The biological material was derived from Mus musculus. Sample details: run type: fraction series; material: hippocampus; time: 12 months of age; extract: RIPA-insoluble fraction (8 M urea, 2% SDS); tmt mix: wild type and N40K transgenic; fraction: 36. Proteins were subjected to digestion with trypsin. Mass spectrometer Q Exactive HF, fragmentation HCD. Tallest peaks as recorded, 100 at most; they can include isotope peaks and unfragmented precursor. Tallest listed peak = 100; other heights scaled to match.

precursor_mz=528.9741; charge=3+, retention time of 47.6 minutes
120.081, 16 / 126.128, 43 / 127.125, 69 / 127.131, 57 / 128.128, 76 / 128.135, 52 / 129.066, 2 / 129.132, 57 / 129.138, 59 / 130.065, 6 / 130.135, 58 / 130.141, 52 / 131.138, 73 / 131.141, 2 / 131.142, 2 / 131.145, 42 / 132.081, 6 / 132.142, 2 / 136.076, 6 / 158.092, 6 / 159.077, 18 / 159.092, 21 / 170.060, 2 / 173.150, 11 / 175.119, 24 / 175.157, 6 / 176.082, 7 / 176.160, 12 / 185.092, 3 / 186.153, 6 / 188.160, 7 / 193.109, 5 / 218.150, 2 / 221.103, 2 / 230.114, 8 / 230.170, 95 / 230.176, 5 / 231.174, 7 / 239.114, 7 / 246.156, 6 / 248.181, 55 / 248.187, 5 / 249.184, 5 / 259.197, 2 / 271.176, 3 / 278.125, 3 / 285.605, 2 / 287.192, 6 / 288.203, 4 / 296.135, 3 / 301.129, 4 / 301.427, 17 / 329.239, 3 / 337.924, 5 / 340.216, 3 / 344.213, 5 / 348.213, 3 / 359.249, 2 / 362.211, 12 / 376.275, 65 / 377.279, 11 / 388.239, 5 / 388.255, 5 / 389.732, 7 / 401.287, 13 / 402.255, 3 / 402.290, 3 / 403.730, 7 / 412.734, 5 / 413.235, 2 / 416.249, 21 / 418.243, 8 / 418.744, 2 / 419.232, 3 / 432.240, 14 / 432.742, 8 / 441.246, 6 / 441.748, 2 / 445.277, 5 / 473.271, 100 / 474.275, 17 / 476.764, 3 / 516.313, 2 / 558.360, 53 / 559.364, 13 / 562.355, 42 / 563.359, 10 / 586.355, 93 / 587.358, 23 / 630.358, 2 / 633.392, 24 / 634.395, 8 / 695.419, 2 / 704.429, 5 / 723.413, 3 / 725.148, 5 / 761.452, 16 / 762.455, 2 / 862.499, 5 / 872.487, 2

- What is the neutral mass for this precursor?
  That works out to 1583.900 Da: (m/z − 1.00728) × 3.

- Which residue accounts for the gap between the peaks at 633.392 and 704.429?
  Measured gap 71.037 versus residue mass 71.037: a match to alanine (A).

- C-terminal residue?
  Lysine, written K.

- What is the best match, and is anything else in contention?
  (+229.16)-WGIHTGAAWK(+229.16)
Assignment confidence: 99%

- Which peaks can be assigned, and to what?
    473.271 b2
  230.170 cleaved tag
  586.355 b3
  128.128 reporter ion
  131.138 reporter ion
  127.125 reporter ion
  376.275 y1
  129.138 reporter ion
  130.135 reporter ion
  127.131 reporter ion
  129.132 reporter ion
  558.360 a3
  128.135 reporter ion
  130.141 reporter ion
  126.128 reporter ion
  562.355 y2
  131.145 reporter ion
  633.392 y3
  587.358 b3 isotope
  159.092 Imm-W
  416.249 b1
  159.077 int TG
  474.275 b2 isotope
  761.452 y5
  432.240 b6-H2O^2
  559.364 a3 isotope
  362.211 b4^2
  377.279 y1 isotope
  563.359 y2 isotope
  230.114 int TGA
  432.742 b6-H2O^2 isotope
  634.395 y3 isotope
  403.730 b5-H2O^2
  239.114 int HT
  231.174 cleaved tag isotope
  441.246 b6^2
  388.255 a1
  412.734 b5^2
  862.499 y6
  704.429 y4
  445.277 a2
  476.764 b7^2
  278.125 int HTG-H2O
  723.413 b4
  296.135 int HTG
  762.455 y5 isotope
  413.235 b5^2 isotope
  695.419 a4
  221.103 int HT-H2O
  131.141 reporter ion
  359.249 y1-NH3
  131.142 reporter ion
  441.748 b6^2 isotope
  129.066 int GA

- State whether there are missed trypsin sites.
  No missed cleavages.

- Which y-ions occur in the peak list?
  y1, y2, y3, y4, y5 and y6.

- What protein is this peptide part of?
  B9 domain-containing protein 2 (B9d2, Q3UK10), residues 25 to 34.

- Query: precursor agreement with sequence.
  The m/z calculates to 528.9732, so the error is +1.7 ppm.